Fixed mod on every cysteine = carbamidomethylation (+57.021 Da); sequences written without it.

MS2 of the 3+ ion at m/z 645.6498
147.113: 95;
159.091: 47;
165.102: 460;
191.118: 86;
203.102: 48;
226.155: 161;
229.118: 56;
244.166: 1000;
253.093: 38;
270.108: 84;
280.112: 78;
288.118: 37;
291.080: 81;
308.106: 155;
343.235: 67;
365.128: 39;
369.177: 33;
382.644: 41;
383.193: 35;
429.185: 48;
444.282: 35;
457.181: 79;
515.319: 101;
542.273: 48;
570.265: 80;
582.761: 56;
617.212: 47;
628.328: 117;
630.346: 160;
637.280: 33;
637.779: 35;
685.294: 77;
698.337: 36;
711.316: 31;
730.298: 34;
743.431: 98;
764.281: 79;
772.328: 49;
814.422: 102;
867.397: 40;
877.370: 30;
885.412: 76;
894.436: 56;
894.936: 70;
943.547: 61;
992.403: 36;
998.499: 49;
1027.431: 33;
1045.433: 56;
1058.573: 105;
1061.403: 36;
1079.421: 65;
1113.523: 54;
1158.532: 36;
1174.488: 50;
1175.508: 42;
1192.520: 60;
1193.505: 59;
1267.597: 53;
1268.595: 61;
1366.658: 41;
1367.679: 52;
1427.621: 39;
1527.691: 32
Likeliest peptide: FCGFDHIDSLIDATVPK
Chance of being right: 99%
Precursor error: +1.6 ppm | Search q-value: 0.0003 | Neutral mass: 1933.928 Da | Stretches of unproven order: F4-H6
Peak assignments: 244.17 is y2, 226.16 is y2-H2O, 630.35 is y6, 308.11 is b2, 1058.57 is y10, 814.42 is y15²⁺, 515.32 is y5, 743.43 is y7, 147.11 is y1, 270.11 is int(DAT-H2O), 764.28 is b6, 457.18 is int(GFDH), 280.11 is a2, 894.94 is y16²⁺+i, 343.24 is y3, 1079.42 is b9, 943.55 is y9, 1192.52 is b10, 894.44 is y16²⁺, 229.12 is int(ID), 1174.49 is b10-H2O, 382.64 is b6²⁺, 365.13 is b3, 253.09 is int(DH), 288.12 is int(DAT), 992.40 is b8, 444.28 is y4, 877.37 is b7

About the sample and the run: Protein digestion was performed with trypsin. Instrument: Q Exactive (fragmentation by HCD).